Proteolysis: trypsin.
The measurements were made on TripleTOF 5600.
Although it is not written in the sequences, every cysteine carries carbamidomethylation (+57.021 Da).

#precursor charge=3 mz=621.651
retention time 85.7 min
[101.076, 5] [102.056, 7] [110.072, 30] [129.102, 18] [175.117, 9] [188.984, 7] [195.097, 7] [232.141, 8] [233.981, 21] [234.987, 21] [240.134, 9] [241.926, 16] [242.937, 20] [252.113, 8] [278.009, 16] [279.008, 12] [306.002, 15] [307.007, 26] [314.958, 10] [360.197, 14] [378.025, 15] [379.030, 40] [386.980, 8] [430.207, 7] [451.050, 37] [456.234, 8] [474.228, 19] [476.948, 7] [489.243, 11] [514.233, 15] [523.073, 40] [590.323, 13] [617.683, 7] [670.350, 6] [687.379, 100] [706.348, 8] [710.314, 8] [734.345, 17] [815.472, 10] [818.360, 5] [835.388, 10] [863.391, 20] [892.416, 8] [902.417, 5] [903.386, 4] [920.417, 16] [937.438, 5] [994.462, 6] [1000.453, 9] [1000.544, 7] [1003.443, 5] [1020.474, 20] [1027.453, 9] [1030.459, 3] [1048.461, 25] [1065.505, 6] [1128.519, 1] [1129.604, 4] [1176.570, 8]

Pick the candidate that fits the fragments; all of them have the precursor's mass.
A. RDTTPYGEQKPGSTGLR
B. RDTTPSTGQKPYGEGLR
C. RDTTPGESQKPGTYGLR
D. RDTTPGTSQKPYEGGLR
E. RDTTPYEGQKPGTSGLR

It is E, RDTTPYEGQKPGTSGLR. b and y ions with a match: 10 for A, 2 for B, 2 for C, 2 for D and 12 for E.

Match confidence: 99%
Peak assignments: 102.056 is imm(E); 175.117 is y1; 474.228 is b4; 590.323 is y6; 670.350 is y7-NH3; 687.379 is y7; 706.348 is a6; 734.345 is b6; 815.472 is y8; 835.388 is a7; 863.391 is b7; 892.416 is a8; 902.417 is b8-H2O; 903.386 is b8-NH3; 920.417 is b8; 1000.544 is y10; 1020.474 is a9; 1030.459 is b9-H2O; 1048.461 is b9; 1129.604 is y11; 1176.570 is b10